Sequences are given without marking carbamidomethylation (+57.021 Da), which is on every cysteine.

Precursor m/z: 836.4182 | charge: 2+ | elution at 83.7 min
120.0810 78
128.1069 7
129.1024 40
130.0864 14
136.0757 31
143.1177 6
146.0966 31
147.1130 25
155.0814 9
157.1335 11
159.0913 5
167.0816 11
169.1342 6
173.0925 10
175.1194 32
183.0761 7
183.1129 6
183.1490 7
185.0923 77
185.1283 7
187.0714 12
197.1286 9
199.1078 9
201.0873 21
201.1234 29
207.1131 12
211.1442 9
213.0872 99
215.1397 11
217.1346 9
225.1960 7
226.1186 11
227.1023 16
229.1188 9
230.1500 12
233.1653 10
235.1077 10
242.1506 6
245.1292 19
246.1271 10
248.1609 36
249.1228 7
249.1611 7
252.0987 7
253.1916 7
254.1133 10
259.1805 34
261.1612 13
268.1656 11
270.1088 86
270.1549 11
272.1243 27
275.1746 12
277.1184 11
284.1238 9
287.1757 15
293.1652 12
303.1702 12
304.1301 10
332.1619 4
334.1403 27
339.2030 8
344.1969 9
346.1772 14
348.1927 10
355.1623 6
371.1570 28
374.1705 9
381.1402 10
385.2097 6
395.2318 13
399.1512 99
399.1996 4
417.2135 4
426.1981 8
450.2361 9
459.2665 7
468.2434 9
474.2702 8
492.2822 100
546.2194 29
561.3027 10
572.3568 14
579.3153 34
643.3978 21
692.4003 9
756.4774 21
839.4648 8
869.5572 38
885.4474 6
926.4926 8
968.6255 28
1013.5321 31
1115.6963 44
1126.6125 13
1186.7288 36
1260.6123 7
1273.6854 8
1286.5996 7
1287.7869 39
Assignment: [Delta:H(2)C(2)]-DAGEFLSSFLSPFTK
Assignment confidence: 90%
Modifications: an acetaldehyde adduct on the N-terminus
Monoisotopic mass: 1670.8192 Da
Intensity explained: 57%
Backbone bonds with an ion: 13 of 14
Source protein: Chemotaxis protein CheW (cheW-1, F7IUZ1)
Residues: 249-263
Species: Treponema denticola
Measured neutral mass: 1670.822 Da
Stretches of unproven order: D1-A2
Fragment matches: y(1) 147.1130, y(2) 248.1609, y(3) 395.2318, y(4) 492.2822, y(5) 579.3153, y(6) 692.4003, y(7) 839.4648, y(8) 926.4926, y(9) 1013.5321, y(10) 1126.6125, y(11) 1273.6854, b(2) 213.0872, b(3) 270.1088, b(4) 399.1512, b(5) 546.2194, y(1)-H2O 129.1024, y(1)-NH3 130.0864, y(2)-H2O 230.1500, y(4)-H2O 474.2702, y(5)-H2O 561.3027, b(3)-H2O 252.0987, b(4)-H2O 381.1402, a(2) 185.0923, a(4) 371.1570, internal-LS-H2O 183.1129, internal-GE 187.0714, internal-LS 201.1234, internal-SF-CO 207.1131, internal-PF-CO 217.1346, internal-FL-CO 233.1653, internal-SF 235.1077, internal-PF 245.1292, internal-FT 249.1228, internal-FL 261.1612, internal-EF 277.1184, internal-SPF 332.1619, internal-GEF 334.1403, internal-PFT 346.1772, internal-FLS 348.1927, imm. F 120.0810

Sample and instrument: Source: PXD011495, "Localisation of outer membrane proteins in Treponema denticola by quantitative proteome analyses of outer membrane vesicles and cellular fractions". Sampled organism(s): Treponema denticola ATCC 35405. Conditions of this sample: strain: ATCC 35405. Protease used: trypsin. These are HCD spectra acquired on Q Exactive.